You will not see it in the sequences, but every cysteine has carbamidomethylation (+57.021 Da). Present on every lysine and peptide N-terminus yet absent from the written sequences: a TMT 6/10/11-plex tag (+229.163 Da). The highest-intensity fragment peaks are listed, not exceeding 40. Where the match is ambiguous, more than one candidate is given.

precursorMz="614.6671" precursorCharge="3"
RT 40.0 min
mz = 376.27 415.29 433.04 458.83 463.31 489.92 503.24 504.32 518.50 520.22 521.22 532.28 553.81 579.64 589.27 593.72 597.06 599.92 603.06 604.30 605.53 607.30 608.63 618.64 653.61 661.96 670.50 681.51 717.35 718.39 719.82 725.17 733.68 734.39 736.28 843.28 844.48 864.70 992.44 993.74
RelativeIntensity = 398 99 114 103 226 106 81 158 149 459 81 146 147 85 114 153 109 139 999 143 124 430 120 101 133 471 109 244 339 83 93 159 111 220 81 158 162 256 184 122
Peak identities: 376.27 (y1), 463.31 (y2), 520.22 (y3), 607.30 (y4), 736.28 (y5), 489.92 (y7(2+)), 670.50 (y10(2+)), 503.24 (b2), 717.35 (b4), 992.44 (b6), 553.81 (b7(2+)), 661.96 (b9(2+)), 589.27 (y4-18), 681.51 (b10-18(2+)), 608.63 (p-18(3+)), 521.22 (y3 isotope)
Leading candidate: CLTLFQNESGSK
Probability correct: 0.99
Other candidates: none
PTMs: only the fixed ones
Mass error: +1.9 ppm
Share of listed intensity explained: 47%
Bond coverage: 9 of 11
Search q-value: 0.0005
Protein: Serine/threonine-protein kinase D3 (PRKD3, O94806)
Residues: 444-455
Species: Homo sapiens

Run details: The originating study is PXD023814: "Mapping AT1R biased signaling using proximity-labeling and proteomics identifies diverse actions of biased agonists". Sample source (organism): Homo sapiens. Doxycycline-induced AT1R-APEX cells, biotin-phenol/H2O2 labeling, TCA precipitation, streptavidin enrichment, LysC/trypsin on-bead digestion, SL-TMT labeling and pooling, Sep-Pak C18; Orbitrap Fusion / Fusion Lumos LC-MS/MS. Recorded for this sample: material: cells (streptavidin-enriched proximity-labeled proteins); genotype: doxycycline-inducible AT1R-APEX overexpression; extract: biotin-streptavidin enrichment; method: TMT multiplexed labeling, Orbitrap. The peptides come from proteins digested with trypsin. Fragmentation used: CID. Low-resolution MS/MS; allow 0.5 m/z on fragment masses.